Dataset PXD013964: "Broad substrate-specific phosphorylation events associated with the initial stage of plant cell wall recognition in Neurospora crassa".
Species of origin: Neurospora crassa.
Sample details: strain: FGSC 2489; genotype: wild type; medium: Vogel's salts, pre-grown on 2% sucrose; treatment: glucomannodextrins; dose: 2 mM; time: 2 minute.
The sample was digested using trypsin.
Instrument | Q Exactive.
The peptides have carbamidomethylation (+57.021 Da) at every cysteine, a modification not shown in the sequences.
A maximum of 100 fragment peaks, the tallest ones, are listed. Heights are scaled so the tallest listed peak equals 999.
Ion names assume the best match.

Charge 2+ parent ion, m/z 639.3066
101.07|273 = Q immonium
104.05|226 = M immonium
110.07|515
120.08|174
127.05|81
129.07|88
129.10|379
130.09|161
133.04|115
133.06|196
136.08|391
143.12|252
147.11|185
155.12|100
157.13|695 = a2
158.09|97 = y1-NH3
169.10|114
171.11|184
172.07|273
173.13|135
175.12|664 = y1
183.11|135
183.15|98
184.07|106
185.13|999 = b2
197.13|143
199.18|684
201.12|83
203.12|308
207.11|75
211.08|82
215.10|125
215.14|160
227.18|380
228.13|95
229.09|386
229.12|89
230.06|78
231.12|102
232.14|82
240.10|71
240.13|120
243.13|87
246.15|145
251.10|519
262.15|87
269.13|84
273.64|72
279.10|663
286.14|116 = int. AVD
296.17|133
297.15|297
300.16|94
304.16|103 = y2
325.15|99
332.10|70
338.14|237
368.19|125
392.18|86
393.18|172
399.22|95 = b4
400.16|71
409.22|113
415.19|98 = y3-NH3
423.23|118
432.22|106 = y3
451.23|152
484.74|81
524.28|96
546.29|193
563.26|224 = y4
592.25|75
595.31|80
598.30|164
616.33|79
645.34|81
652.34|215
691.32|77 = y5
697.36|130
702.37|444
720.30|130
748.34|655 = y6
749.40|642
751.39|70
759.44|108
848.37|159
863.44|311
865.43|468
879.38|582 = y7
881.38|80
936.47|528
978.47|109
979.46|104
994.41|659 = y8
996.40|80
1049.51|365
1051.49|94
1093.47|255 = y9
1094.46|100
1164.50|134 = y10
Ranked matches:
#1 LAVDMGQMQER (99%)
Elemental formula: C51H88N16O18S2; Monoisotopic mass: 1276.5904 Da; Precursor error: +6.5 ppm; Backbone bonds with an ion: 10 of 10; Protein's organism: Neurospora crassa; Specificity: one end was not made by the enzyme